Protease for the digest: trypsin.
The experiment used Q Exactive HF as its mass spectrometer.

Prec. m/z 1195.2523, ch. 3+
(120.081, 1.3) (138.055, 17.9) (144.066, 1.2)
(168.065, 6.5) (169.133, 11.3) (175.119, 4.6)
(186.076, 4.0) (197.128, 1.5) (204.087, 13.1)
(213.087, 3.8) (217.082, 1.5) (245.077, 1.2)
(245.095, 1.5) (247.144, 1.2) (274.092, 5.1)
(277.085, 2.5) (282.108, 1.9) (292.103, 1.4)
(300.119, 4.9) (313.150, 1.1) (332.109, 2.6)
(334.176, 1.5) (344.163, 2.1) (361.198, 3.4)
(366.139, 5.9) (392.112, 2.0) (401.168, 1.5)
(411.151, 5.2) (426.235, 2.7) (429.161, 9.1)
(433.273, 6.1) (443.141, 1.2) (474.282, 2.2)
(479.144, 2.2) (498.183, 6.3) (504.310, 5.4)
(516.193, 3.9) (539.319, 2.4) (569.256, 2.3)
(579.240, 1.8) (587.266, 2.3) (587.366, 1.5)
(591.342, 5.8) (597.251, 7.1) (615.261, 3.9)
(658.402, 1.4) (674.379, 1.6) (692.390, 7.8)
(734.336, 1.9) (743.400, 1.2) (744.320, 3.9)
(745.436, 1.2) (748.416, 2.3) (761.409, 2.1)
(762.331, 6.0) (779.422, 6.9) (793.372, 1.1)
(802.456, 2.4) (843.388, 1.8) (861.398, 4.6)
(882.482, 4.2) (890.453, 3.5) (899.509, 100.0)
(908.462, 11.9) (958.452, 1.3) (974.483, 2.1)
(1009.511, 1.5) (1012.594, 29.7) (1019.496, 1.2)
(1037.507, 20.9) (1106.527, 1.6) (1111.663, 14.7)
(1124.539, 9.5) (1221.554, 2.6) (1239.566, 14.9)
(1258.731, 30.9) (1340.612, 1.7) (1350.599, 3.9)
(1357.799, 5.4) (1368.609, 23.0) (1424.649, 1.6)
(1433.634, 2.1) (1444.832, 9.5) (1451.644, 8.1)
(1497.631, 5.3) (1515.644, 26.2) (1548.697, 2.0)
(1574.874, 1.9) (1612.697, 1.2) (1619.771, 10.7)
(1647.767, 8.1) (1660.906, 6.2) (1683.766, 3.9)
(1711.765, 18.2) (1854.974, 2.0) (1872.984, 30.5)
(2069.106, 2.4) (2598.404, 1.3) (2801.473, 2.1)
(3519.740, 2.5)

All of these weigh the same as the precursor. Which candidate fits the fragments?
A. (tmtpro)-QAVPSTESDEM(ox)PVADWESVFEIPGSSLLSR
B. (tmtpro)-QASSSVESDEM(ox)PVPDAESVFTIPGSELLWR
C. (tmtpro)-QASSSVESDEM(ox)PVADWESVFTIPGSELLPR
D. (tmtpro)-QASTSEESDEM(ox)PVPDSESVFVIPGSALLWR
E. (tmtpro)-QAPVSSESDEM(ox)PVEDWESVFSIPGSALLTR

Final answer: D, (tmtpro)-QASTSEESDEM(ox)PVPDSESVFVIPGSALLWR. b and y ions that find a matching peak: 3 for A, 7 for B, 4 for C, 29 for D and 4 for E.

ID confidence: near certain, 99%
Explained peaks:
175.119 y1
361.198 y2
474.282 y3
587.366 y4
658.402 y5
745.436 y6
802.456 y7
899.509 y8
1012.594 y9
1111.663 y10
1258.731 y11
1357.799 y12
1444.832 y13
1660.906 y15
1872.984 y17
2069.106 y19
433.273 b1
504.310 b2
591.342 b3
692.390 b4
779.422 b5
908.462 b6
1037.507 b7
1124.539 b8
1239.566 b9
1368.609 b10
1515.644 b11
1612.697 b12
1711.765 b13
882.482 y8-NH3
1854.974 y17-H2O
674.379 b4-H2O
761.409 b5-H2O
890.453 b6-H2O
1019.496 b7-H2O
1106.527 b8-H2O
1221.554 b9-H2O
1350.599 b10-H2O
1451.644 b11-CH4SO
1497.631 b11-H2O
1548.697 b12-CH4SO
1647.767 b13-CH4SO
1009.511 a7
1340.612 a10
1683.766 a13
169.133 internal PV-CO
197.128 internal PV
213.087 internal PD
217.082 internal SE
245.077 internal DE
245.095 internal M(ox)P
247.144 internal VF
277.085 internal EM(ox)
282.108 internal PDS-H2O
300.119 internal PDS
313.150 internal PGSA
332.109 internal ESD
334.176 internal SVF
344.163 internal M(ox)PV
392.112 internal DEM(ox)
426.235 internal PGSAL
429.161 internal PDSE
479.144 internal SDEM(ox)
516.193 internal PDSES
539.319 internal PGSALL
615.261 internal PDSESV
120.081 imm F